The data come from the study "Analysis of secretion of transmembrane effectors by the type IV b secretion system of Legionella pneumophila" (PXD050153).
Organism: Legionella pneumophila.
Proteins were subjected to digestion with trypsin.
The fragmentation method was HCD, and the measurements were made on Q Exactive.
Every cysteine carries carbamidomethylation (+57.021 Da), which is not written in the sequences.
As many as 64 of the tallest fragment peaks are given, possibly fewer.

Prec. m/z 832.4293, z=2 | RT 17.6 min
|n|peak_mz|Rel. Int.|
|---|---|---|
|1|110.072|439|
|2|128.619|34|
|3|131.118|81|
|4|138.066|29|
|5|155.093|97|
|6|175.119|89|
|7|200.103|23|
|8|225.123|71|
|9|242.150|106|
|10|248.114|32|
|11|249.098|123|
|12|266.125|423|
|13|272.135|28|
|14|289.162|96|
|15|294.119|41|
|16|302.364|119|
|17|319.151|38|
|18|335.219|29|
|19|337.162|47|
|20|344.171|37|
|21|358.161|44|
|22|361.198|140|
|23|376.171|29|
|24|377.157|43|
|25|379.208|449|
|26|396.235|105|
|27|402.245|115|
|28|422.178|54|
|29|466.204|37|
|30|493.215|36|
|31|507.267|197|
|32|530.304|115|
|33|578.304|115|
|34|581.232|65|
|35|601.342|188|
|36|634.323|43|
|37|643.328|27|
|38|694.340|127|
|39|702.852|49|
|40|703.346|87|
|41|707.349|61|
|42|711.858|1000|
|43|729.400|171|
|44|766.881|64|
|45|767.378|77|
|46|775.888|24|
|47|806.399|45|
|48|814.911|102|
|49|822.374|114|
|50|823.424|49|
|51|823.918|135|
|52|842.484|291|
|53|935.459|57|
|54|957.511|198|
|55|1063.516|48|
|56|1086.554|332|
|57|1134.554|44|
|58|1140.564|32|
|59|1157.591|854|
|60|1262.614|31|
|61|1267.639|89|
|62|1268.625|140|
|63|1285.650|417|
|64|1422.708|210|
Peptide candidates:
1. LQHQAEDLQAQLNR - 99%
Modified residues: none
Elemental formula: C69H114N24O24
Theoretical neutral mass: 1662.8438 Da
Error: +0.2 ppm
Matched intensity: 85%
Bond coverage: 13 of 13
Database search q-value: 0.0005
Protein: UPF0422 protein lpg2959 (lpg2959, Q5ZRC3)
Observed mass: 1662.844 Da
Stretches of unproven order: none
Annotation: 110.07 [immonium H], 175.12 [y1], 200.10 [internal QA], 225.12 [b2-NH3], 242.15 [b2], 266.13 [internal QH], 272.14 [y2-NH3], 289.16 [y2], 337.16 [internal HQA], 358.16 [internal EDL], 361.20 [b3-H2O], 379.21 [b3], 402.25 [y3], 466.20 [internal HQAE], 507.27 [b4], 530.30 [y4], 578.30 [b5], 601.34 [y5], 634.32 [y11-H2O++], 643.33 [y11++], 702.85 [y12-H2O++], 703.35 [y12-NH3++], 707.35 [b6], 711.86 [y12++], 729.40 [y6], 766.88 [y13-H2O++], 767.38 [y13-NH3++], 775.89 [y13++], 822.37 [b7], 823.42 [parent-H2O++], 823.92 [parent-NH3++], 842.48 [y7], 935.46 [b8], 957.51 [y8], 1063.52 [b9], 1086.55 [y9], 1134.55 [b10], 1140.56 [y10-NH3], 1157.59 [y10], 1262.61 [b11], 1267.64 [y11-H2O], 1268.63 [y11-NH3], 1285.65 [y11], 1422.71 [y12]